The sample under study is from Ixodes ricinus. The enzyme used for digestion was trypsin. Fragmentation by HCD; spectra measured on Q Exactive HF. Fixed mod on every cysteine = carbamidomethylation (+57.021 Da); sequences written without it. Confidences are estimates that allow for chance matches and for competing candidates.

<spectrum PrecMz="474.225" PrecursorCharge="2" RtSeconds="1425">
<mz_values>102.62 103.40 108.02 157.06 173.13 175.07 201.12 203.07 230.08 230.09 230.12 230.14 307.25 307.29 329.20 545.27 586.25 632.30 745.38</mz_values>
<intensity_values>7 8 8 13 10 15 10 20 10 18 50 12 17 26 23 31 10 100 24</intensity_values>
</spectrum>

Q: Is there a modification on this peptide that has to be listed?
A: Modifications to report: none.

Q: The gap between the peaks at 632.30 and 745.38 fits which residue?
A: For a gap of 113.08, the match is leucine or isoleucine (L/I), with residue mass 113.08.

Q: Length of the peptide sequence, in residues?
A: Length: 9 residues.

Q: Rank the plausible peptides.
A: SDISSEGPR (0.99)

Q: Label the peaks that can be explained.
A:
int IS-CO 173.13
a2 175.07
int IS 201.12
b2 203.07
y3 329.20
y5 545.27
y6 632.30
y7 745.38

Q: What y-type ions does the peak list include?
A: y3, y5, y6 and y7.

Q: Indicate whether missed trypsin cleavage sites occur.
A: None present.

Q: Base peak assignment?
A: The peak at m/z 632.30 belongs to y6, i.e. the last 6 residues (SSEGPR), charge 1+.

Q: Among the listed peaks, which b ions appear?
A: b2.